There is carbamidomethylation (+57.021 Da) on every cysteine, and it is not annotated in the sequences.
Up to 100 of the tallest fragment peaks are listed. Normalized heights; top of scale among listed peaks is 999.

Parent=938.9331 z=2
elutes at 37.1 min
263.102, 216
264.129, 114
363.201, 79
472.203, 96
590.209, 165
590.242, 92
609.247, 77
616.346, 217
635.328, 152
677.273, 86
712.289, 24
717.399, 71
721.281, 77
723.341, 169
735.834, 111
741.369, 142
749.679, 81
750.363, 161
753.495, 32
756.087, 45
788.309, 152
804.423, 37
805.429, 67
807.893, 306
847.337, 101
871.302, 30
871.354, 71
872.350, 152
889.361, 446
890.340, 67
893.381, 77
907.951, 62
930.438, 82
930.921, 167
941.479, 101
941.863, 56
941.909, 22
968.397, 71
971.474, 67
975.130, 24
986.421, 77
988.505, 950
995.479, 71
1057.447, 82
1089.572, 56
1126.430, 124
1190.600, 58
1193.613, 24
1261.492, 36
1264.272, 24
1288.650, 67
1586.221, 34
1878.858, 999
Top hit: FDDPDPTTPSSTGPVSTR
Estimated confidence: 0.99
Modified residues: none
Backbone bonds with an ion: 11 of 17
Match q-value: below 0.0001
Observed mass: 1875.852 Da
Order not fixed by the main ion series: F1-D2, P4-D5, G13-V15, S16-R18
Peak assignments: 988.51: y(10) | 889.36: b(8) | 807.89: y(16) 2+ | 616.35: y(6) | 263.10: b(2) | 590.21: b(5) | 750.36: y(15) 2+ | 635.33: y(13)-H2O 2+ | 788.31: b(7) | 741.37: y(15)-H2O 2+ | 363.20: y(3) | 986.42: b(9) | 717.40: y(7) | 871.35: b(8)-H2O | 968.40: b(9)-H2O | 971.47: y(10)-NH3 | 1190.60: y(12) | 1089.57: y(11) | 804.42: y(8)

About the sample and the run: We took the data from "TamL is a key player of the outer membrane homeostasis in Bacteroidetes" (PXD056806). Origin (species): Flavobacterium johnsoniae. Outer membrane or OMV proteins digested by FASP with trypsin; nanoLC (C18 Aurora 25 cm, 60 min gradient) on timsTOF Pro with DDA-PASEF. The digest was prepared with trypsin. Analysis was carried out on timsTOF Pro.